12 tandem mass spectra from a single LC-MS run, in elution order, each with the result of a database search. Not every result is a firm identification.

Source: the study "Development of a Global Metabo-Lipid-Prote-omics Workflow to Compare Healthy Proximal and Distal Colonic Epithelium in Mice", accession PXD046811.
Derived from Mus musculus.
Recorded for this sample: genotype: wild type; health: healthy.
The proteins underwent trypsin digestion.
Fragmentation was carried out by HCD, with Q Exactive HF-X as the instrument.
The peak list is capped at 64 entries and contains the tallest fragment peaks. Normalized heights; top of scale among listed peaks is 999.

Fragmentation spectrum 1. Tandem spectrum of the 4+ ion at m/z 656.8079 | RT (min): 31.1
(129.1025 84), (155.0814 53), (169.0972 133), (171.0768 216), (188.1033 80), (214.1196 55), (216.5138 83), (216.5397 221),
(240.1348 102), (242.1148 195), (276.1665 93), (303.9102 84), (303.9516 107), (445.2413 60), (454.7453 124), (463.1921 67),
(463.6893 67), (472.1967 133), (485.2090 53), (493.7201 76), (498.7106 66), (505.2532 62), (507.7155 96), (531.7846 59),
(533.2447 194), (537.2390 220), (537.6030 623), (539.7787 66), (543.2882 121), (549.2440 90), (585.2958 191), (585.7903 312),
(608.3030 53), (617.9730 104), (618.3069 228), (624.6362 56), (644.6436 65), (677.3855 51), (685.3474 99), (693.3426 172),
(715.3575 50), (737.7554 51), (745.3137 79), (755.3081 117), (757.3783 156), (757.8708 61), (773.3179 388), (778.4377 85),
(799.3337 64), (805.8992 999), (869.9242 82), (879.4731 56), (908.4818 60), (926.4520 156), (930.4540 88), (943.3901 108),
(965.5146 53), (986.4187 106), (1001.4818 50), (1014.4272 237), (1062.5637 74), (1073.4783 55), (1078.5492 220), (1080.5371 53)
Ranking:
  GDRGENGSP(+15.99)GAPGAP(+15.99)GHP(+15.99)GPP(+15.99)GPVGPSGK | 30%
Precursor neutral mass: 2623.202 Da
Identified fragments: 805.8992 -> y18(2+) | 537.6030 -> y18(3+) | 773.3179 -> b8 | 1014.4272 -> b11 | 618.3069 -> y21(3+) M+1 | 1078.5492 -> y12 | 171.0768 -> int P(+15.99)G | 242.1148 -> int P(+15.99)GA | 533.2447 -> int PGAP(+15.99)GH | 693.3426 -> y15(2+) | 926.4520 -> y21(2+) | 757.3783 -> y17(2+) | 472.1967 -> b10(2+) | 169.0972 -> int AP | 454.7453 -> y10(2+) | 755.3081 -> b8-H2O | 943.3901 -> b10 | 617.9730 -> y21(3+) | 507.7155 -> b11(2+) | 129.1025 -> y1-H2O | 869.9242 -> y20(2+) | 463.6893 -> b10-NH3(2+) | 463.1921 -> b10-H2O(2+) | 539.7787 -> y12(2+) | 498.7106 -> b11-H2O(2+) | 505.2532 -> y17(3+) | 445.2413 -> y5 | 908.4818 -> y10 | 214.1196 -> y5-H2O(2+) | 608.3030 -> y13(2+) | 965.5146 -> y11 | 155.0814 -> int PG

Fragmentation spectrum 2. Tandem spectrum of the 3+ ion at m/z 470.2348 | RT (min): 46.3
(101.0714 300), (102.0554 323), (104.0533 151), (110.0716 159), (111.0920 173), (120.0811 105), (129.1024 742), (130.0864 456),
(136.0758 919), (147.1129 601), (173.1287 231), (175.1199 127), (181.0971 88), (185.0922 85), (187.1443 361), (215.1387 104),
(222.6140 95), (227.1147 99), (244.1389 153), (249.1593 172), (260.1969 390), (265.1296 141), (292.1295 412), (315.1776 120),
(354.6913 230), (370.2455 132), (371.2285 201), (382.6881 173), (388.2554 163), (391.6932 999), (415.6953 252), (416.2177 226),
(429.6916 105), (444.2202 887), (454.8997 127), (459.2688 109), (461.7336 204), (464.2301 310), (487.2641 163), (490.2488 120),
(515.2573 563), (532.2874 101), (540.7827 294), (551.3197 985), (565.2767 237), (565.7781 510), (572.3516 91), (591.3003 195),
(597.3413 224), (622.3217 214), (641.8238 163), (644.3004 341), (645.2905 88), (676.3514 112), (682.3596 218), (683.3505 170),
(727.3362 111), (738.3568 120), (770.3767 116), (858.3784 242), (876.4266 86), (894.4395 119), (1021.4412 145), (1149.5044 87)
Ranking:
  SRAEAET(-18.01)MYQIK | 90%
Mods: dehydration on T7; Calculated mass: 1407.6816 Da; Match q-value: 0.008; Precursor neutral mass: 1407.683 Da
Identified fragments: 551.3197 -> y4 | 136.0758 -> Y immonium | 444.2202 -> b4 | 129.1024 -> y1-H2O | 147.1129 -> y1 | 515.2573 -> b5 | 130.0864 -> y1-NH3 | 292.1295 -> int YQ | 260.1969 -> y2 | 644.3004 -> b6 | 102.0554 -> E immonium | 464.2301 -> precursor-H2O(3+) | 101.0714 -> Q immonium | 858.3784 -> b8 | 682.3596 -> y5 | 371.2285 -> y3-NH3 | 388.2554 -> y3 | 487.2641 -> a5 | 244.1389 -> b2 | 104.0533 -> M immonium | 1021.4412 -> b9 | 370.2455 -> y3-H2O | 315.1776 -> b3 | 894.4395 -> y7 | 727.3362 -> b7 | 429.6916 -> b8(2+) | 227.1147 -> b2-NH3 | 222.6140 -> b4(2+) | 1149.5044 -> b10 | 876.4266 -> y7-H2O

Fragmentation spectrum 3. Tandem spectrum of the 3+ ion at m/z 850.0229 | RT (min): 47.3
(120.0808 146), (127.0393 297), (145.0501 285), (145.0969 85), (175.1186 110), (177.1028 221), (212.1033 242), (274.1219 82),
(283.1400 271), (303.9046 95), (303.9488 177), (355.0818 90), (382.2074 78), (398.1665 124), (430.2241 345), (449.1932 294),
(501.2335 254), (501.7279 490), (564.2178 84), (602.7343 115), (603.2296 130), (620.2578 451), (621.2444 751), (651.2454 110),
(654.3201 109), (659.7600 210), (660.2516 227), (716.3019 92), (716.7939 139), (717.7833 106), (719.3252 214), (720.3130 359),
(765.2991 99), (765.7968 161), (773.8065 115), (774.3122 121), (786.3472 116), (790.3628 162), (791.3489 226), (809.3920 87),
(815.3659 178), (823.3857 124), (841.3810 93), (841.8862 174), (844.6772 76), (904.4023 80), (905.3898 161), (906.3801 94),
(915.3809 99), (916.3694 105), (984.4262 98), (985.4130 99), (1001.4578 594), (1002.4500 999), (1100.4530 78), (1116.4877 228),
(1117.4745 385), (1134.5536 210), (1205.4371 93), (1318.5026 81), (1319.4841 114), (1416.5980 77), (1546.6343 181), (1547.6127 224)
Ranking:
  LC(+57.02)RPC(+57.02)QC(+57.02)NDNIDPNAVGN(+0.98)C(+57.02)NR | 55%
  LC(+57.02)RPC(+57.02)QC(+57.02)NDNIDPN(+0.98)AVGNC(+57.02)NR | 20%
  LC(+57.02)RPC(+57.02)QC(+57.02)N(+0.98)DNIDPNAVGNC(+57.02)NR | 10%
  LC(+57.02)RPC(+57.02)QC(+57.02)NDN(+0.98)IDPNAVGNC(+57.02)NR | 5%
Same sequence; the site is what is uncertain.
Precursor neutral mass: 2547.047 Da
Identified fragments, taking the likeliest candidate: 1002.4500 -> y9 | 621.2444 -> y5 | 501.7279 -> y9(2+) | 1117.4745 -> y10 | 720.3130 -> y6 | 430.2241 -> b3 | 449.1932 -> y3 | 283.1400 -> int PNA | 212.1033 -> int PN | 791.3489 -> y7 | 659.7600 -> b10(2+) | 1546.6343 -> b12 | 815.3659 -> b6 | 765.7968 -> b12-NH3(2+) M+1 | 905.3898 -> y8 | 398.1665 -> int DPNA | 774.3122 -> y7-NH3 | 773.8065 -> b12(2+) | 602.7343 -> b9(2+) | 651.2454 -> b10-NH3(2+) | 175.1186 -> y1 | 765.2991 -> b12-NH3(2+) | 985.4130 -> y9-NH3 | 984.4262 -> b17-NH3(2+) | 906.3801 -> b15-NH3(2+) | 716.3019 -> b11(2+) | 564.2178 -> y4 | 274.1219 -> b2 | 1318.5026 -> b10 | 1100.4530 -> y10-NH3 | 382.2074 -> int PNAV

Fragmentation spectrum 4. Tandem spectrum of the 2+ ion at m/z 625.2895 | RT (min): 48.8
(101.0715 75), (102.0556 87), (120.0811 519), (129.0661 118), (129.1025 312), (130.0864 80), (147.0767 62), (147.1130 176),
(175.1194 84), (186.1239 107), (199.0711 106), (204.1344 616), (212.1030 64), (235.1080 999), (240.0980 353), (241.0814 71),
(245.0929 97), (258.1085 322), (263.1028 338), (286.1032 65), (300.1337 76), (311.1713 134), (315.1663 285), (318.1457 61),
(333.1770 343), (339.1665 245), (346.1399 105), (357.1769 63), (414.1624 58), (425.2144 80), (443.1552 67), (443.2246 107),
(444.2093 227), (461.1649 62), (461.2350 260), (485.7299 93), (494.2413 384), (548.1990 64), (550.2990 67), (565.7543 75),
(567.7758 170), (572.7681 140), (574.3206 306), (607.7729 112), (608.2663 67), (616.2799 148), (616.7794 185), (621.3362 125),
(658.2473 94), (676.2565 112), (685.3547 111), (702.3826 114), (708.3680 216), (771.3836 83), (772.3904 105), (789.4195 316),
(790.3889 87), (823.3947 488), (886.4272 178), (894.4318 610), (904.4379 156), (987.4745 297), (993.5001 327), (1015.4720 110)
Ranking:
  DFT(-18.01)DSQLQEGK | 75%
  DFTD(-18.01)SQLQEGK | 15%
Same sequence; the site is what is uncertain.
Precursor neutral mass: 1248.564 Da
Identified fragments, taking the likeliest candidate: 235.1080 -> a2 | 204.1344 -> y2 | 120.0811 -> F immonium | 494.2413 -> y9(2+) | 240.0980 -> int QE-H2O | 333.1770 -> y3 | 263.1028 -> b2 | 258.1085 -> int QE | 129.1025 -> y1-H2O | 574.3206 -> y5 | 987.4745 -> y9 | 315.1663 -> y3-H2O | 461.2350 -> y4 | 444.2093 -> y4-NH3 | 616.7794 -> precursor-NH3(2+) | 886.4272 -> y8-H2O | 147.1130 -> y1 | 567.7758 -> y10(2+) | 904.4379 -> y8 | 616.2799 -> precursor-H2O(2+) | 702.3826 -> y6 | 676.2565 -> b6 | 685.3547 -> y6-NH3 | 443.2246 -> y4-H2O | 186.1239 -> y2-H2O | 199.0711 -> int T(-18.01)D | 346.1399 -> b3 | 772.3904 -> y7-NH3 | 245.0929 -> b2-H2O | 658.2473 -> b6-H2O | 485.7299 -> y9-NH3(2+) | 102.0556 -> E immonium | 130.0864 -> y1-NH3 | 101.0715 -> Q immonium | 443.1552 -> b4-H2O | 286.1032 -> int T(-18.01)DS | 548.1990 -> b5 | 461.1649 -> b4 | 318.1457 -> a3 | 414.1624 -> int T(-18.01)DSQ

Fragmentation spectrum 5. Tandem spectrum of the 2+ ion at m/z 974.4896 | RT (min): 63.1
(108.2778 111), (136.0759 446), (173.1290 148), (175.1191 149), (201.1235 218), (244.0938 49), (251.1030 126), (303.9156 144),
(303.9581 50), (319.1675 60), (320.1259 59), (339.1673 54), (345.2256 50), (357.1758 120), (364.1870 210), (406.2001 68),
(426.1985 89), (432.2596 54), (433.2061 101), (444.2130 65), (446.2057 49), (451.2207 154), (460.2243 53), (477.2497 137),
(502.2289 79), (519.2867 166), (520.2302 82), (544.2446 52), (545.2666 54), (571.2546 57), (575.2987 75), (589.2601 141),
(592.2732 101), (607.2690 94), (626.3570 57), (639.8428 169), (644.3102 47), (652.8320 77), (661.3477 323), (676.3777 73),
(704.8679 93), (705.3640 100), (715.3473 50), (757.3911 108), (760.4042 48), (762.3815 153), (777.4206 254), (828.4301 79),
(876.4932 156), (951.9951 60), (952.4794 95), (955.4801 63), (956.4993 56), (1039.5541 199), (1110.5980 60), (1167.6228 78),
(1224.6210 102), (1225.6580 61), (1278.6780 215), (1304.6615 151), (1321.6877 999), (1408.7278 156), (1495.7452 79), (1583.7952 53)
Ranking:
  SLYSSSPGGAYVTRSSAVR as its M+3 isotope | 85%
Mods: none; Calculated mass: 1943.9701 Da; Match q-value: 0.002; Precursor neutral mass: 1946.965 Da (M+3 peak)
Identified fragments: 136.0759 -> Y immonium | 201.1235 -> b2 | 364.1870 -> b3 | 519.2867 -> y5 | 451.2207 -> b4 | 175.1191 -> y1 | 173.1290 -> a2 | 433.2061 -> b4-H2O | 607.2690 -> b6-H2O | 575.2987 -> y11-NH3(2+) | 432.2596 -> y4 | 345.2256 -> y3 | 446.2057 -> int PGGAY

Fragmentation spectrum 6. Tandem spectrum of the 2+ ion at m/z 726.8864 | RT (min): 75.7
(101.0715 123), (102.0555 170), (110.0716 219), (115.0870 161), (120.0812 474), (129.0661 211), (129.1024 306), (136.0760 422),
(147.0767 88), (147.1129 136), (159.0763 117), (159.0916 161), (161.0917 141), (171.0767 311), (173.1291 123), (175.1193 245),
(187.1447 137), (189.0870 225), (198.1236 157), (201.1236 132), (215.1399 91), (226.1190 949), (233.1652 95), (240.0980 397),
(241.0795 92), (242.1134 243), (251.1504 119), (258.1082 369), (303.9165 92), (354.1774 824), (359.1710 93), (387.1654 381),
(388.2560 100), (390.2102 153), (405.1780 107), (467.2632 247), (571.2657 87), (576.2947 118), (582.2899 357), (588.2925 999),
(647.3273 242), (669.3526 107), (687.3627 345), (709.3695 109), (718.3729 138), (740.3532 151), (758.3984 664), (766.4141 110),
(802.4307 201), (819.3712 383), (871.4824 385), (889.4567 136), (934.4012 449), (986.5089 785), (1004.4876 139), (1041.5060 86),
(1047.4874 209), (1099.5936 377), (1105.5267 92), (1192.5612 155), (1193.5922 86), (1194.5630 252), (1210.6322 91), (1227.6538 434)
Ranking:
  PQQIDIAVPANMR | 99%
Mods: none; Calculated mass: 1451.7555 Da; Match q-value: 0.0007; Precursor neutral mass: 1451.758 Da
Identified fragments: 588.2925 -> y5 | 226.1190 -> b2 | 354.1774 -> b3 | 986.5089 -> y9 | 758.3984 -> y7 | 1227.6538 -> y11 | 871.4824 -> y8 | 1099.5936 -> y10 | 582.2899 -> b5 | 687.3627 -> y6 | 467.2632 -> b4 | 175.1193 -> y1 | 198.1236 -> a2 | 718.3729 -> precursor-NH3(2+) | 101.0715 -> Q immonium | 766.4141 -> b7 | 669.3526 -> y12-H2O(2+) | 1210.6322 -> y11-NH3 | 571.2657 -> y5-NH3

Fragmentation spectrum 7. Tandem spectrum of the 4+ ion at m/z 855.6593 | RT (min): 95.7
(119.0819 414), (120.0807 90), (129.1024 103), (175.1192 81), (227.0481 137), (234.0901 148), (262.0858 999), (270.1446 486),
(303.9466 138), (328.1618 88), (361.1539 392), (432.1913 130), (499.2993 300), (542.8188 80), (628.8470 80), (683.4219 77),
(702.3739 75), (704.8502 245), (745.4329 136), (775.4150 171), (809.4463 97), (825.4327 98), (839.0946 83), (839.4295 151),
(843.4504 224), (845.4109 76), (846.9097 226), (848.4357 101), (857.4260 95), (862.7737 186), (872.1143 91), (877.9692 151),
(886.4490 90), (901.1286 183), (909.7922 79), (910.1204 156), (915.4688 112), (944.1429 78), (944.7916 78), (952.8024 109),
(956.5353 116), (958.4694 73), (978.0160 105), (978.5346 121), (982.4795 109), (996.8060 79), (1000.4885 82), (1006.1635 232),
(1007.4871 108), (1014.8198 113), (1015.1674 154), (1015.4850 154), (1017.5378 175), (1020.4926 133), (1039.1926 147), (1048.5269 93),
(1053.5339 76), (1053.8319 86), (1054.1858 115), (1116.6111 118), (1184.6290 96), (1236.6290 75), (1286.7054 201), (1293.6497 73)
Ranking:
  TC(+57.02)VADESAANC(+57.02)DK(+43.01)SLHTLFGDKLC(+57.02)AIPNLR | 45%
Precursor neutral mass: 3418.608 Da
Identified fragments: 262.0858 -> b2 | 361.1539 -> b3 | 499.2993 -> y4 | 843.4504 -> y7 | 862.7737 -> y22(3+) | 877.9692 -> y15(2+) | 839.4295 -> y21(3+) M+1 | 234.0901 -> a2 | 1020.4926 -> y27(3+) | 432.1913 -> b4 | 956.5353 -> y8 | 915.4688 -> y24(3+) | 978.0160 -> y17(2+) | 809.4463 -> y14(2+) | 120.0807 -> F immonium | 886.4490 -> y23(3+) | 839.0946 -> y21(3+) | 175.1192 -> y1 | 628.8470 -> y11(2+) | 542.8188 -> y9(2+) | 996.8060 -> y26(3+) | 683.4219 -> y6 | 702.3739 -> y12(2+) | 958.4694 -> y25(3+) | 1293.6497 -> y22(2+)

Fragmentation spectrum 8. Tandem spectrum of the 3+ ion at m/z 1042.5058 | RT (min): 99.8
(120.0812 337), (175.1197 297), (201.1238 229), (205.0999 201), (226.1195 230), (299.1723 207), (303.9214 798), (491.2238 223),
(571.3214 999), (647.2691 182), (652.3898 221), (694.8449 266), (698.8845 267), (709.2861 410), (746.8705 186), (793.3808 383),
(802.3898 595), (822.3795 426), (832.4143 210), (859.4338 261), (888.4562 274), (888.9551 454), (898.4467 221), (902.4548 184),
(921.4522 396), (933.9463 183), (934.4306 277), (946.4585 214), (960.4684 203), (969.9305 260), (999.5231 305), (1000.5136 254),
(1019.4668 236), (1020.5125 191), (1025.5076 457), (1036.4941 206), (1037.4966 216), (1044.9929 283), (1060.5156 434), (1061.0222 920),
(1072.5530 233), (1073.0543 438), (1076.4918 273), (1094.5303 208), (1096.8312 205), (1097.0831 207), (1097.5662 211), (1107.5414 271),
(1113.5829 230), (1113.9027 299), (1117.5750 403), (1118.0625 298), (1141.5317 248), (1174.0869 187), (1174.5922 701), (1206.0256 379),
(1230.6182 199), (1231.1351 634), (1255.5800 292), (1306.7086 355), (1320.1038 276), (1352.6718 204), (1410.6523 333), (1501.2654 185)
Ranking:
  FGGC(+57.02)GSVLNIASADLPN(+0.98)TGRPFQC(+57.02)IPGYR | 65%
  FGGC(+57.02)GSVLNIASADLPNTGRPFQ(+0.98)C(+57.02)IPGYR | 10%
Same sequence; the site is what is uncertain.
Precursor neutral mass: 3124.496 Da
Identified fragments, taking the likeliest candidate: 1061.0222 -> y19(2+) | 1174.5922 -> y21(2+) | 1231.1351 -> y22(2+) | 1025.5076 -> y18(2+) | 888.9551 -> y15(2+) | 1117.5750 -> y20(2+) | 120.0812 -> F immonium | 175.1197 -> y1 | 946.4585 -> y16(2+) | 832.4143 -> y14(2+) | 299.1723 -> int NIA | 205.0999 -> b2 | 647.2691 -> b7-H2O

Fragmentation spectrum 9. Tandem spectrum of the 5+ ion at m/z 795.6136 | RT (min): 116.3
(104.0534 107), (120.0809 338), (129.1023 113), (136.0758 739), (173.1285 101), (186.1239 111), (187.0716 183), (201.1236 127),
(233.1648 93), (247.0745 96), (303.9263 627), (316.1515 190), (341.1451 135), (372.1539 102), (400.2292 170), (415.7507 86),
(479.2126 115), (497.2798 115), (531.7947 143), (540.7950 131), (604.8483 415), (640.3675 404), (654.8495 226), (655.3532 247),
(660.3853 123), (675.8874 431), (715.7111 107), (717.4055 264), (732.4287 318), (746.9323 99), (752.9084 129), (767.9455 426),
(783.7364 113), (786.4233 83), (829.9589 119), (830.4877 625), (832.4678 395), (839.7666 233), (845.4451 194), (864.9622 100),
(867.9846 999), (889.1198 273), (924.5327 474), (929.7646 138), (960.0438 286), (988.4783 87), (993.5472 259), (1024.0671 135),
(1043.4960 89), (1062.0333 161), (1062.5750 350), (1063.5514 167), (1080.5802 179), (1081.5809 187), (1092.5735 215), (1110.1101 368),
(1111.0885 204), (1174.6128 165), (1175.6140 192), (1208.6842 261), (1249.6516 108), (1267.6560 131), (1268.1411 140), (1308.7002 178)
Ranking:
  LRATFAGLYSLDMGEEGDQAIAEALAAPSHFVLKPQR as its M+1 isotope | 99%
Mods: none; Calculated mass: 3972.0204 Da; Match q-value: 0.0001; Precursor neutral mass: 3973.032 Da (M+1 peak)
Identified fragments: 867.9846 -> y16(2+) | 136.0758 -> Y immonium | 830.4877 -> b8 | 924.5327 -> y17(2+) | 675.8874 -> y12(2+) | 767.9455 -> y14(2+) | 604.8483 -> y10(2+) | 640.3675 -> y11(2+) | 832.4678 -> y15(2+) | 1110.1101 -> y21(2+) | 1062.5750 -> b10-H2O | 120.0809 -> F immonium | 732.4287 -> y13(2+) | 960.0438 -> y18(2+) | 889.1198 -> y25(3+) | 717.4055 -> b7 | 1208.6842 -> y10 | 993.5472 -> b9 | 655.3532 -> b12(2+) M+1 | 654.8495 -> b12(2+) | 845.4451 -> y24(3+) | 316.1515 -> int SLD | 1081.5809 -> y20(2+) | 187.0716 -> int GE | 1080.5802 -> b10 | 1308.7002 -> b12 | 400.2292 -> y3 | 1063.5514 -> b10-NH3 | 1174.6128 -> y22(2+) | 531.7947 -> b10-H2O(2+) | 1024.0671 -> y19(2+) | 540.7950 -> b10(2+) | 1267.6560 -> y24(2+) | 201.1236 -> int SL | 660.3853 -> b6 | 479.2126 -> int YSLD | 497.2798 -> b9(2+) | 104.0534 -> M immonium | 372.1539 -> int GDQA | 173.1285 -> int SL-CO | 247.0745 -> int DM | 415.7507 -> b8(2+)

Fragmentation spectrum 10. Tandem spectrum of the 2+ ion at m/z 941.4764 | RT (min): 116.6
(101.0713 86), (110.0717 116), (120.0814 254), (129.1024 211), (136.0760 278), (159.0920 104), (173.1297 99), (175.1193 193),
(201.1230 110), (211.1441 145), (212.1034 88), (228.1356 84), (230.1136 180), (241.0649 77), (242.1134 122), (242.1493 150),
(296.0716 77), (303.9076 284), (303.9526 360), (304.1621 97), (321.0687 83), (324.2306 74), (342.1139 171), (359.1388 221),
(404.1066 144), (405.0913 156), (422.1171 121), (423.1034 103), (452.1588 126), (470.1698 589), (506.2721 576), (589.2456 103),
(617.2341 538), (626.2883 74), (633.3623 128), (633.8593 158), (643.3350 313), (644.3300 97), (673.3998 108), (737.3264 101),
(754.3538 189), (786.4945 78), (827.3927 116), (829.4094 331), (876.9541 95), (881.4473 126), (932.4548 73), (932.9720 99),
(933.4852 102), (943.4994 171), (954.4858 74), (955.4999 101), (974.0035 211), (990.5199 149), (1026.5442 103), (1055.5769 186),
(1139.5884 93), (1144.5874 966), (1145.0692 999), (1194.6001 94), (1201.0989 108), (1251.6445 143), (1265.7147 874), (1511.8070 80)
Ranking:
  C(+39.99)PTQFPLILWHPYAR | 75%
Precursor neutral mass: 1880.938 Da
Identified fragments: 1265.7147 -> y10 | 470.1698 -> b4 | 506.2721 -> y4 | 617.2341 -> b5 | 829.4094 -> y6 | 643.3350 -> y5 | 136.0760 -> Y immonium | 120.0814 -> F immonium | 175.1193 -> y1 | 1055.5769 -> y8 | 342.1139 -> b3 | 633.8593 -> y10(2+) M+1 | 633.3623 -> y10(2+) | 452.1588 -> b4-H2O | 110.0717 -> H immonium | 159.0920 -> W immonium | 589.2456 -> a5 | 932.9720 -> precursor-NH3(2+) | 101.0713 -> Q immonium | 241.0649 -> b2 | 324.2306 -> int PLI

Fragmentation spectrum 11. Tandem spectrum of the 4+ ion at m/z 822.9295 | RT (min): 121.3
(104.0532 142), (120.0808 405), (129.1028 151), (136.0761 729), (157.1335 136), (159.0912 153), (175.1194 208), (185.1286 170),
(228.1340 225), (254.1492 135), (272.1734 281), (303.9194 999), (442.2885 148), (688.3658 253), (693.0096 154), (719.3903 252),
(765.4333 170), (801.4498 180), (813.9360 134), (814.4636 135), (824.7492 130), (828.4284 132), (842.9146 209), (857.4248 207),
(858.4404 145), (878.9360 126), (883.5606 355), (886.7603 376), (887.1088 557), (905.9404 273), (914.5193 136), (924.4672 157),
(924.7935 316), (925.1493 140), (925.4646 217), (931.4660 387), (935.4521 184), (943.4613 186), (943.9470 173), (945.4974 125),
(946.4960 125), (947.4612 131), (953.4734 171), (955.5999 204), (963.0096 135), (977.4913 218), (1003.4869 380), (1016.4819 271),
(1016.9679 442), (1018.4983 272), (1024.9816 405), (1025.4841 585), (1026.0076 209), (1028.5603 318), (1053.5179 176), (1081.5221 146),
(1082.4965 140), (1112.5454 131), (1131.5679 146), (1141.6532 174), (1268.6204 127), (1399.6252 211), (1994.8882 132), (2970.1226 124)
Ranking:
  LAEQFVLLNLVYETTDK(+43.01)HLSPDGQYVPR | 85%
Mods: carbamylation on K17; Calculated mass: 3287.6826 Da; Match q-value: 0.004; Precursor neutral mass: 3287.689 Da
Identified fragments: 136.0761 -> Y immonium | 1025.4841 -> y17(2+) M+1 | 120.0808 -> F immonium | 1024.9816 -> y17(2+) | 931.4660 -> y8 | 1028.5603 -> b9 | 272.1734 -> y2 | 1018.4983 -> y9 | 1016.4819 -> y17-NH3(2+) | 688.3658 -> b6 | 719.3903 -> y6 | 175.1194 -> y1 | 943.4613 -> y16(2+) | 801.4498 -> b7 | 1141.6532 -> b10 | 185.1286 -> b2 | 1131.5679 -> y10 | 157.1335 -> a2 | 914.5193 -> b8 | 1268.6204 -> y11 | 878.9360 -> y15(2+)

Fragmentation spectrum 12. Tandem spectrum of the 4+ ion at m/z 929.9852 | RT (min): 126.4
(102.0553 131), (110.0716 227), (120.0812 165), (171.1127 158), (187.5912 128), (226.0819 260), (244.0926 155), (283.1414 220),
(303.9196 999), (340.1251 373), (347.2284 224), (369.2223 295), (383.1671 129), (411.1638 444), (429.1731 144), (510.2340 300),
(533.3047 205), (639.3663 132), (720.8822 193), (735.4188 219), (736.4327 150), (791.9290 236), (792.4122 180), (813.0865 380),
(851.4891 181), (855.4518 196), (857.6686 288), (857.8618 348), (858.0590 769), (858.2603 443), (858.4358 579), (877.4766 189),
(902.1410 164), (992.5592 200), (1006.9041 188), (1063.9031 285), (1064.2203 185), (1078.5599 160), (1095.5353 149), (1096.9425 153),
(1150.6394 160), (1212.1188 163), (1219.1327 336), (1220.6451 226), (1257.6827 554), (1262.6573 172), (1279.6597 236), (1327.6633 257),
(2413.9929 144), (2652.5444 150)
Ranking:
  ENNAVLQIHFLPGQC(+57.02)QLVTLLDDNSLHLWSLK as its M+1 isotope | 55%
  ENNAVLQ(+0.98)IHFLPGQC(+57.02)QLVTLLDDNSLHLWSLK | 25%
  ENNAVLQIHFLPGQC(+57.02)Q(+0.98)LVTLLDDNSLHLWSLK | 10%
Either deamidation, or the instrument picked a heavier isotope.
Precursor neutral mass: 3715.912 Da (M+1 peak)
Identified fragments, taking the likeliest candidate: 411.1638 -> b4-H2O | 813.0865 -> y21(3+) | 340.1251 -> b3-H2O | 1219.1327 -> y21(2+) | 510.2340 -> b5-H2O | 226.0819 -> b2-H2O | 1327.6633 -> y11 | 1279.6597 -> b11 | 110.0716 -> H immonium | 347.2284 -> y3 | 283.1414 -> int PGQ | 533.3047 -> y4 | 720.8822 -> y12(2+) | 877.4766 -> y15(2+) | 1262.6573 -> b11-NH3 | 120.0812 -> F immonium | 244.0926 -> b2 | 429.1731 -> b4 | 102.0553 -> a1